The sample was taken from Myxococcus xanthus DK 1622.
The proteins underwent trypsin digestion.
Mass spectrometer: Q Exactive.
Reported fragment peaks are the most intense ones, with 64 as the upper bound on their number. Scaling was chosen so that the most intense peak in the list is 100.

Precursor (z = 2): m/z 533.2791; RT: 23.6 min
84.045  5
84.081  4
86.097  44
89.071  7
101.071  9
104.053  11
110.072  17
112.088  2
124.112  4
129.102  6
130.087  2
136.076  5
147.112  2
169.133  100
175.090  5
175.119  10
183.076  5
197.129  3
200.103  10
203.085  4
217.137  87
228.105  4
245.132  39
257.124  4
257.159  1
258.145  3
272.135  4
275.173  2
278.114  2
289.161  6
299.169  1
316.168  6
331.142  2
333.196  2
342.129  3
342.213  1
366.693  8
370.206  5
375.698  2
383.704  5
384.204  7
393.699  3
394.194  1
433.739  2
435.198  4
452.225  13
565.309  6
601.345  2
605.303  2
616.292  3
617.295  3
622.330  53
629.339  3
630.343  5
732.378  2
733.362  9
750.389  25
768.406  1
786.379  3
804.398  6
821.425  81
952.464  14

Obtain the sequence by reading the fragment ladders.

In neutral form, the 2+ precursor at m/z 533.2791 has a mass of 1064.544 Da.

In the y series, reading runs from the C-terminus and begins at water plus a proton (19.018):
y1 175.119: +156.101 = R
y2 289.161: +114.042 = N
y3 452.225: +163.064 = Y
y4 565.309: +113.084 = L/I
y5 622.330: +57.021 = G
y6 750.389: +128.059 = Q
y7 821.425: +71.036 = A
y8 952.464: +131.039 = M
Remainder from the last y ion to MH+: 113.09 = L/I

b ions, from the N-terminus, starting at a proton (1.007):
b2 245.132: +244.125 = possibly F + P, or L/I + M
b3 316.168: +71.036 = A

Assigned peptide LMAQGLYNR, theoretical mass 1064.544 Da. The ladders do not distinguish L from I.

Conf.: high, 99%
Annotated peaks:
m/z 217.137: a2
m/z 821.425: y7
m/z 622.330: y5
m/z 86.097: Imm-L/I
m/z 245.132: b2
m/z 750.389: y6
m/z 952.464: y8
m/z 452.225: y3
m/z 104.053: Imm-M
m/z 175.119: y1
m/z 200.103: AQ internal
m/z 733.362: y6-NH3
m/z 101.071: Imm-Q
m/z 804.398: y7-NH3
m/z 565.309: y4
m/z 289.161: y2
m/z 316.168: b3
m/z 370.206: AQGL internal
m/z 136.076: Imm-Y
m/z 175.090: MA-CO internal
m/z 84.045: Imm-Q-NH3
m/z 435.198: y3-NH3
m/z 257.124: AQG internal
m/z 272.135: y2-NH3
m/z 203.085: MA internal
m/z 605.303: y5-NH3
m/z 112.088: Imm-R-NH3
m/z 278.114: YN internal
m/z 331.142: MAQ internal
m/z 375.698: y6^2
m/z 299.169: QGL internal